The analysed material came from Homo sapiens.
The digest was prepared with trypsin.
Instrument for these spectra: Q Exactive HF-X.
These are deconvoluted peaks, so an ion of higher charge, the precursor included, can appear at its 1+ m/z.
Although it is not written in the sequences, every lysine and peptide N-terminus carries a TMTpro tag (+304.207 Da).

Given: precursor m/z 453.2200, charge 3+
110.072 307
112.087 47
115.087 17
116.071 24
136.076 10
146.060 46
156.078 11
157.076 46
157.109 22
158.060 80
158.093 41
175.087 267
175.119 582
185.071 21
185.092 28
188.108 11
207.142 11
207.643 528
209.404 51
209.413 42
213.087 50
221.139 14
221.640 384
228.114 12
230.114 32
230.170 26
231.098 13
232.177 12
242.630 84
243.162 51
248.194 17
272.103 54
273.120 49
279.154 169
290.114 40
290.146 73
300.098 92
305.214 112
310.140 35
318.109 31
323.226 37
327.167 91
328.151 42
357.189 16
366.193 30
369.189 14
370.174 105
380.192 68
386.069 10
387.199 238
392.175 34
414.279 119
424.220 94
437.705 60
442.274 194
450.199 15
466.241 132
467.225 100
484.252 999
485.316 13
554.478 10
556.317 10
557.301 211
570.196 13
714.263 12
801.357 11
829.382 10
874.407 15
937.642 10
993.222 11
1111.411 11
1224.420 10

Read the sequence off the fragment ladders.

The neutral mass of the precursor (m/z 453.2200, 3+) is 1356.638 Da.

y ladder from the C-terminus, baseline water + proton = 19.018:
y1 175.119: +156.101 = R
y2 290.146: +115.027 = D
y3 387.199: +97.053 = P
y4 484.252: +97.053 = P
y6 801.357: +317.105 = maybe M + W; order not shown
Step from the final y ion to the whole peptide (MH+): 556.29 = maybe D + H, after taking off the terminal +304.21; order not shown

Starting from a proton (1.007), the b series reads from the N-terminus:
b1 442.274: +441.267 = H with the terminal +304.21
b2 557.301: +115.027 = D
b4 874.407: +317.106 = maybe M + W; order not shown

From these steps alone: HD[gap 317.106]PPDR.

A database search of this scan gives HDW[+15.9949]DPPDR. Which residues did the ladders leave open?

- W[+15.9949]D: calculated 317.101, observed 317.106
The whole peptide comes to 1356.638 Da, against 1356.638 measured.

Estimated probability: 90%
What each peak is: 110.072 = imm H, 112.087 = imm R-NH3, 157.109 = y1-H2O, 158.093 = y1-NH3, 175.119 = y1, 185.092 = int(DP-CO), 213.087 = int(DP), 221.640 = b1^2+, 242.630 = y4^2+, 273.120 = y2-NH3, 279.154 = b2^2+, 290.114 = int(DW[+15.9949]-CO), 290.146 = y2, 305.214 = tag ion, 310.140 = int(DPP), 318.109 = int(DW[+15.9949]), 369.189 = y3-H2O, 370.174 = y3-NH3, 380.192 = b3^2+, 387.199 = y3, 392.175 = y6-H2O^2+, 414.279 = a1, 437.705 = b4^2+, 442.274 = b1, 466.241 = y4-H2O, 467.225 = y4-NH3, 484.252 = y4, 557.301 = b2, 801.357 = y6, 874.407 = b4